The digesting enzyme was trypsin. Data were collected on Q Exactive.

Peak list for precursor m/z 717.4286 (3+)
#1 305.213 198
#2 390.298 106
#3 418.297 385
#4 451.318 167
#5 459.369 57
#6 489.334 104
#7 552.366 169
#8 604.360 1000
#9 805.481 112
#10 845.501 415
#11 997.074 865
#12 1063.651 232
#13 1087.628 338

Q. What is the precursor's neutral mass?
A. The neutral mass is 2149.264 Da, from (m/z − 1.00728) × 3.

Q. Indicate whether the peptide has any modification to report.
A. Yes. Reportable: a TMTpro tag on the N-terminus and a TMTpro tag on K13.

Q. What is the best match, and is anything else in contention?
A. [TMTpro]-LADIQIEQLNRTK[TMTpro], probability 0.99

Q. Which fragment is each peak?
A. 451.318 (y1+); 552.366 (y2+); 1063.651 (y6+); 418.297 (b1+); 489.334 (b2+); 604.360 (b3+); 845.501 (b5+); 1087.628 (b7+); 805.481 (y4-NH3+); 390.298 (a1+); 305.213 (cleaved tag)

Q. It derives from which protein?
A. Prefoldin subunit 1 (PFDN1, O60925), residues 29 to 41.

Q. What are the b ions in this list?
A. b1, b2, b3, b5 and b7.